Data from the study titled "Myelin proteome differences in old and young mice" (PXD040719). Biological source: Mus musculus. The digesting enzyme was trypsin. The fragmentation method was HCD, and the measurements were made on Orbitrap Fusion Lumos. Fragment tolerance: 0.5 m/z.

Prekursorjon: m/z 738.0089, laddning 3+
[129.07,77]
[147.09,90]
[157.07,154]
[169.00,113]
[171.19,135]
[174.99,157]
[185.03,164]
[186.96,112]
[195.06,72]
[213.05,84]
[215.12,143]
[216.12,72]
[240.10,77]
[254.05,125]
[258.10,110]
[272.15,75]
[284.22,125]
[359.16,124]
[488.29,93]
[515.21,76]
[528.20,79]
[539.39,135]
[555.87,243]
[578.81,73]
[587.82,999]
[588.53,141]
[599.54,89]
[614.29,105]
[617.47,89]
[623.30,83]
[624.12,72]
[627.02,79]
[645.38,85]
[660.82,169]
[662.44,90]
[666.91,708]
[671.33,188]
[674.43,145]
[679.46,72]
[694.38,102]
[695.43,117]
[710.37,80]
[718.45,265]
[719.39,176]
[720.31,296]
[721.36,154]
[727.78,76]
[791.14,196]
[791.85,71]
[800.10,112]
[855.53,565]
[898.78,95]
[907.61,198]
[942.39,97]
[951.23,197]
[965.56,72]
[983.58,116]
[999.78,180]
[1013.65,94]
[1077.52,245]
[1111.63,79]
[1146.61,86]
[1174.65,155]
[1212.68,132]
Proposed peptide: VDPSSQQEETQQHTEEALR
Conf.: almost certain
Mods: none
Calculated mass: 2211.0040 Da
Mass error: +0.4 ppm
Intensity explained: 37%
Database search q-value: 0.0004
Source protein: Rho GTPase-activating protein 19 (Arhgap19, Q8BRH3)
Protein positions: 356-374
Organism: Mus musculus
Observed mass: 2211.005 Da
Assigned peaks:
  359.16 y3 +ALR
  488.29 y4 +E
  617.47 y5 +E
  718.45 y6 +T
  855.53 y7 +H
  983.58 y8 +Q
  1111.63 y9 +Q
  1212.68 y10 +T
  671.33 y11(2+) +E
  800.10 y13(2+) +QE
  907.61 y15(2+) +SQ
  951.23 y16(2+) +S
  999.78 y17(2+) +P
  666.91 y17(3+)
  215.12 b2 +VD
  614.29 b6
  679.46 b12(2+)
  965.56 y8-H2O
  662.44 y11-H2O(2+)
  284.22 a3